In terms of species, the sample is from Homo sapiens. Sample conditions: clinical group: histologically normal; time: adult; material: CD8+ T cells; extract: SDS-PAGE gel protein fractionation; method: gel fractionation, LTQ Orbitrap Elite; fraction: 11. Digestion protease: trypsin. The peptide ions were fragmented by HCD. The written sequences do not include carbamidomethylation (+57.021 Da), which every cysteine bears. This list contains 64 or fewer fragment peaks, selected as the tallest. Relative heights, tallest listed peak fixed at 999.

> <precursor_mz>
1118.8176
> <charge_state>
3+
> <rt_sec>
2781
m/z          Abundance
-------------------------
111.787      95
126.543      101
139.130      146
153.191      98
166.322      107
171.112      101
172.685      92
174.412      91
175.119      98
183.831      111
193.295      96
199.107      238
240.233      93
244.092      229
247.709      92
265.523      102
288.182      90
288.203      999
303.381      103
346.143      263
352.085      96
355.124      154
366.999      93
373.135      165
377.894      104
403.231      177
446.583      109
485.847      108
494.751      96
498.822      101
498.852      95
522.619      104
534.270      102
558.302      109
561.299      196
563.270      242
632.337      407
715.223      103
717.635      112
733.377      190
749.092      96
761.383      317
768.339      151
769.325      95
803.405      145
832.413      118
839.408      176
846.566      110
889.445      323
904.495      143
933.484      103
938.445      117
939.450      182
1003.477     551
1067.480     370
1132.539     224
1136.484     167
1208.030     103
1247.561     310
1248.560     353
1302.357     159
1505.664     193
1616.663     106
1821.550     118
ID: [Acetyl]-TAMSTPHVAEPAENEQDEQDENGAEASADLR [99%]
PTMs: acetylation on the N-terminus
Theoretical neutral mass: 3353.4226 Da
Backbone bonds with an ion: 15 of 30
Precursor neutral mass: 3353.431 Da
Stretches of unproven order: T1-M3, S4-H7, V8-A9, P11-Q19, S27-A28
Assignments: internal-VA 171.112, y1 175.119, internal-TP 199.107, internal-EN 244.092, y2 288.203, b3 346.143, internal-ENE-H2O 355.124, internal-ENE 373.135, y3 403.231, internal-PHVAE 534.270, y5 561.299, y6 632.337, y7 761.383, b7 768.339, y8 832.413, y9 889.445, b9 938.445, y10 1003.477, b10 1067.480, y11 1132.539, y12 1247.561, y12 iso1 1248.560